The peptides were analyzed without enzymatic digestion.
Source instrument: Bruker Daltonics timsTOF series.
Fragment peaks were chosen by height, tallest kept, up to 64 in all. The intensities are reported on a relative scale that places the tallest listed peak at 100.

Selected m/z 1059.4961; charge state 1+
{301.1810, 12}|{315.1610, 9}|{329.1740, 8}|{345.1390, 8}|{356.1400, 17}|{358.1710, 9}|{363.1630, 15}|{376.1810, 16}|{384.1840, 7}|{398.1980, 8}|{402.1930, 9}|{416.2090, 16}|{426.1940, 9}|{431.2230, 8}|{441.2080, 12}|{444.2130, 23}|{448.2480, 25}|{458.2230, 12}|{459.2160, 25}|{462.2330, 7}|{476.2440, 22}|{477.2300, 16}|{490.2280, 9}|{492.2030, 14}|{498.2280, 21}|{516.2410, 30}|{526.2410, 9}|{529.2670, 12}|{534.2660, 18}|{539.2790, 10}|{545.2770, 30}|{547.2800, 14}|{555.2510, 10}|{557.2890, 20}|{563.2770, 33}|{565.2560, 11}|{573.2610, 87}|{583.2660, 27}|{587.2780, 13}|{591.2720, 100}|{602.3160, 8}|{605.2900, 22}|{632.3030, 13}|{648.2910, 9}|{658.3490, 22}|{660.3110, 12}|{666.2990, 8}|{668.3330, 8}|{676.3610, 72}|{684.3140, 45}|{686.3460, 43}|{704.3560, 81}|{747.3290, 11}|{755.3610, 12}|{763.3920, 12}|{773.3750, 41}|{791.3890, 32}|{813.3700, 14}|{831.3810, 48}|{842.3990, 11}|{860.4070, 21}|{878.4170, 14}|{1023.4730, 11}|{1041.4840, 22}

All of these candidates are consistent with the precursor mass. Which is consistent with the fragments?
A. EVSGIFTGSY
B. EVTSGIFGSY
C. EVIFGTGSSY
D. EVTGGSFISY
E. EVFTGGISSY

It is E, EVFTGGISSY.

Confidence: confident, 99%
Peak annotations: {"591.2720": "b6", "573.2610": "b6-H2O", "704.3560": "b7", "676.3610": "a7", "831.3810": "y8", "684.3140": "y7", "686.3460": "b7-H2O", "773.3750": "b8-H2O", "563.2770": "a6", "791.3890": "b8", "516.2410": "b5-H2O", "583.2660": "y6", "1041.4840": "p-H2O", "860.4070": "b9-H2O", "356.1400": "y3", "376.1810": "b3", "477.2300": "b4", "363.1630": "FTGG internal", "878.4170": "b9", "813.3700": "y8-H2O", "763.3920": "a8", "565.2560": "y6-H2O", "315.1610": "GGIS internal", "526.2410": "y5", "666.2990": "y7-H2O", "329.1740": "TGGI internal"}